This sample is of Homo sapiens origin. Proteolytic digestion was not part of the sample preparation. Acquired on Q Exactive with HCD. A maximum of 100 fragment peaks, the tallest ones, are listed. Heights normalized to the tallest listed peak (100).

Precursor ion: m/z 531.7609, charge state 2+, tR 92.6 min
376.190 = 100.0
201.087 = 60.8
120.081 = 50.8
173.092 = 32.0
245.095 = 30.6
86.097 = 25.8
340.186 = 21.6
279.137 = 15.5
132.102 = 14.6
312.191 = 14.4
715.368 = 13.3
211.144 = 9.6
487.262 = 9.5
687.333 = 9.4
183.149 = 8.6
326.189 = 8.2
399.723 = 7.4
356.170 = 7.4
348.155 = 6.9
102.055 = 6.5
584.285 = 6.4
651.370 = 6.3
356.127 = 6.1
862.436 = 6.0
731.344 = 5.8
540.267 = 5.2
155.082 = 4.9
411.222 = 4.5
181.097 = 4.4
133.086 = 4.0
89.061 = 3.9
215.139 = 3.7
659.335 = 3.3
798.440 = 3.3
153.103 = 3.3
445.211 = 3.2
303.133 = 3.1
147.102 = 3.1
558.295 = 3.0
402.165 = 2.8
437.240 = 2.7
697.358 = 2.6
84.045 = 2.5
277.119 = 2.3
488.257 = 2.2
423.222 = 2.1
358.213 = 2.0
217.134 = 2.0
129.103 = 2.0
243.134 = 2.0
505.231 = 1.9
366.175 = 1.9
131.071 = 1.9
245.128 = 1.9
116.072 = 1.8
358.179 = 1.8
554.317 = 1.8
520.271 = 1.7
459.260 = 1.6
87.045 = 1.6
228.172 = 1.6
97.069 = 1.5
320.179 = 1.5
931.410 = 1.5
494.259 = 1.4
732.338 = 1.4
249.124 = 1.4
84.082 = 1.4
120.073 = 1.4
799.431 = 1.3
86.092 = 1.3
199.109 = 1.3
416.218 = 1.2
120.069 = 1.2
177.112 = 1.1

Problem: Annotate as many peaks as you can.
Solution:
132.102,y1
279.137,y2
376.190,y3
505.231,y4
715.368,y6
862.436,y7
201.087,b2
348.155,b3
445.211,b4
558.295,b5
687.333,b6
215.139,y2-CH4SO
312.191,y3-CH4SO
358.179,y3-H2O
554.317,y5-CH4SO
651.370,y6-CH4SO
697.358,y6-H2O
798.440,y7-CH4SO
173.092,a2
659.335,a6
183.149,int. PL-CO
211.144,int. PL
217.134,int. FP-CO
243.134,int. LE
245.095,int. PM[+15.9949]
245.128,int. FP
249.124,int. EF-CO
277.119,int. EF
340.186,int. PLE
358.213,int. FPL
437.240,int. PLEP
84.045,imm. E-H2O
86.097,imm. L/I
102.055,imm. E
120.081,imm. F

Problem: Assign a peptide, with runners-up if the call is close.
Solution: AEFPLEPM[+15.9949]L 0.99

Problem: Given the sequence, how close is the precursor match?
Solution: -2.9 ppm, based on a calculated m/z of 531.7624.